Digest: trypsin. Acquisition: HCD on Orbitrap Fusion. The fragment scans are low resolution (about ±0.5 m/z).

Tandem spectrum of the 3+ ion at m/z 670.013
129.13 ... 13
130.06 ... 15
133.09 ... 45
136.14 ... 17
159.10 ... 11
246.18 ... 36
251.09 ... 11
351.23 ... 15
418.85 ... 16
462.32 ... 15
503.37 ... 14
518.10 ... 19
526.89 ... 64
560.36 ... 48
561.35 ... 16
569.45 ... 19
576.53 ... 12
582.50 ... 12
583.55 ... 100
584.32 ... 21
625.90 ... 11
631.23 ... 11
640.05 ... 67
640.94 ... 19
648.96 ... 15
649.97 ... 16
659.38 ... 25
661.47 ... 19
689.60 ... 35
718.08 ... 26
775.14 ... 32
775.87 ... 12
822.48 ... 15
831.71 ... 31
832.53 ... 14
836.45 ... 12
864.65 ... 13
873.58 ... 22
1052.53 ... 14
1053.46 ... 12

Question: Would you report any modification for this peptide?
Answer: Modifications to report: none.

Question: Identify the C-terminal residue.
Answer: Asparagine (N).

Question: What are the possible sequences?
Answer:
#1 RHNNQGESELIVGNLTLN	high

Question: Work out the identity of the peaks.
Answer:
b10²⁺: 583.55
b11²⁺: 640.05
b9²⁺: 526.89
y1: 133.09
y2: 246.18
b12²⁺: 689.60
b14²⁺: 775.14
b15²⁺: 831.71
b13²⁺: 718.08
b7²⁺: 418.85
b8²⁺: 462.32
b15-H2O²⁺: 822.48
b9: 1052.53
a1: 129.13
b9 M+1: 1053.46
b7: 836.45
y6: 631.23

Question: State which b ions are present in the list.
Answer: b7, b8, b9, b10, b11, b12, b13, b14 and b15.

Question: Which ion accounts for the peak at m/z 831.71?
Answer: The annotation at m/z 831.71 is b15²⁺, which stands for the first 15 residues (RHNNQGESELIVGNL), charge 2+.